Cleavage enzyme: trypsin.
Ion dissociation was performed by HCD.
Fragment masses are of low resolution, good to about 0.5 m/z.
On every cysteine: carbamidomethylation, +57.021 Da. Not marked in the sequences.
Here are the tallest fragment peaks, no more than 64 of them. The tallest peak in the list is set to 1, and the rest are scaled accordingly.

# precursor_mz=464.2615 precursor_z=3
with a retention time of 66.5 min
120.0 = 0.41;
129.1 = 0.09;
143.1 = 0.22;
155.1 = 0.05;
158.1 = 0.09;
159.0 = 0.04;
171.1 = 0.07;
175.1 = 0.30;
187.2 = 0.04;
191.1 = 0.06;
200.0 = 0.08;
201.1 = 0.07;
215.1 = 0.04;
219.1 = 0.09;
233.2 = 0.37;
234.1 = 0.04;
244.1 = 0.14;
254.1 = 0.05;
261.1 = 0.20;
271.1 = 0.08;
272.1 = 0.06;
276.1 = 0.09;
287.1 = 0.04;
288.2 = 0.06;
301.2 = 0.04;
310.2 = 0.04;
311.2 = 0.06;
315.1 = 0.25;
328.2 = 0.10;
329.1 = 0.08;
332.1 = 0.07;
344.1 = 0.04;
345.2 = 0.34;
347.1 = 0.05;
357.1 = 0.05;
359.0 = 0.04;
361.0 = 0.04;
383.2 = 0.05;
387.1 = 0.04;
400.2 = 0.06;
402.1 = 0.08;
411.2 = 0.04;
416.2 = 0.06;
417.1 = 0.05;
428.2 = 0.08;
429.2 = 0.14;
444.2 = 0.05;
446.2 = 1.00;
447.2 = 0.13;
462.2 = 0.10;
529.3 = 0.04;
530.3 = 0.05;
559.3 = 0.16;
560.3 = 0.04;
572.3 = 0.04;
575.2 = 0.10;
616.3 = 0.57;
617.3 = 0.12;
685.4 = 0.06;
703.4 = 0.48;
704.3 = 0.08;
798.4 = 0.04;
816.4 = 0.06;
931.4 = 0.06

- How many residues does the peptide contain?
  14 residues.

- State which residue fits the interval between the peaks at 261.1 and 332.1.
  The distance between the peaks is 71.0, which fits the residue mass of alanine (A), 71.0.

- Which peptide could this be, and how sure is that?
  IFAGADLSGITGIR
Confidence: high

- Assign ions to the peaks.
  120.0 -> imm. F, 158.1 -> y(1)-NH3, 175.1 -> y(1), 233.2 -> a(2), 261.1 -> b(2), 288.2 -> y(2), 328.2 -> y(3)-NH3, 332.1 -> b(3), 345.2 -> y(3), 428.2 -> y(4)-H2O, 429.2 -> y(4)-NH3, 446.2 -> y(4), 447.2 -> y(4) M+1, 530.3 -> y(11)^2, 559.3 -> y(5), 560.3 -> y(5) M+1, 575.2 -> b(6), 616.3 -> y(6), 617.3 -> y(6) M+1, 703.4 -> y(7), 704.3 -> y(7) M+1, 798.4 -> y(8)-H2O, 816.4 -> y(8), 931.4 -> y(9)

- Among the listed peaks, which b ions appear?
  b2, b3 and b6.

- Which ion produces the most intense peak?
  The identity of the m/z 446.2 peak is y(4): the last 4 residues (TGIR), charge 1+.

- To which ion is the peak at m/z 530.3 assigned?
  The ion y(11)^2 accounts for m/z 530.3: the last 11 residues (GADLSGITGIR), charge 2+.

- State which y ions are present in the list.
  y1, y2, y3, y4, y5, y6, y7, y8, y9 and y11.